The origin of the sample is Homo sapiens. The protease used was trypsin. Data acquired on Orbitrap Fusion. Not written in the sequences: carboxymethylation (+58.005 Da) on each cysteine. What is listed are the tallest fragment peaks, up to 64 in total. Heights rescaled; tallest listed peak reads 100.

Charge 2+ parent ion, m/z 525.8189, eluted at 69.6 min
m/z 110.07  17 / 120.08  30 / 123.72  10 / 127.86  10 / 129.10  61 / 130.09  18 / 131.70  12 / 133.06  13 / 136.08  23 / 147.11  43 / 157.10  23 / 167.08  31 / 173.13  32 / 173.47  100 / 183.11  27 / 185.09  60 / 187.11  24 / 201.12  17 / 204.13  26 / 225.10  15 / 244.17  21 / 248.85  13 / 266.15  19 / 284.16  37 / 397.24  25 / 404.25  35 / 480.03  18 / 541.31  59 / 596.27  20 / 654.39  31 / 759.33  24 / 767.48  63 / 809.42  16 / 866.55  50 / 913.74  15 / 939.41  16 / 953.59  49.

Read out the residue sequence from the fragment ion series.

The uncharged mass of the precursor at m/z 525.8189 (2+) is 1049.623 Da.

y series from the C-terminal end, starting value H2O + H+ (19.018):
y1 147.11: +128.09 = K
y2 204.13: +57.02 = G
y4 404.25: +200.12 = a gap, perhaps L/I + S, or T + V
y5 541.31: +137.06 = H
y6 654.39: +113.08 = L/I
y7 767.48: +113.09 = L/I
y8 866.55: +99.07 = V
y9 953.59: +87.04 = S
Between the last y ion and the whole peptide (MH+): 97.04 = P

The b series is read from the N-terminus and starts from a proton (1.007):
b2 185.09: +184.08 = a gap, perhaps P + S
b3 284.16: +99.07 = V
b4 397.24: +113.08 = L/I

Sequence with mass gaps: PSVLLH[200.12]GK. I and L are not distinguished.

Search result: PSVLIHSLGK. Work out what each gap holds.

200.12: SL, 200.116 by calculation
Total: 1049.623 Da calculated, 1049.623 Da from the precursor.

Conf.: confident
Peak identities: 147.11 (y1); 204.13 (y2); 404.25 (y4); 541.31 (y5); 654.39 (y6); 767.48 (y7); 866.55 (y8); 953.59 (y9); 185.09 (b2); 284.16 (b3); 397.24 (b4); 129.10 (y1-H2O); 130.09 (y1-NH3); 187.11 (y2-NH3); 167.08 (b2-H2O); 266.15 (b3-H2O); 157.10 (a2); 173.13 (SL-CO internal); 183.11 (SL-H2O internal); 201.12 (SL internal); 225.10 (HS internal); 110.07 (imm H)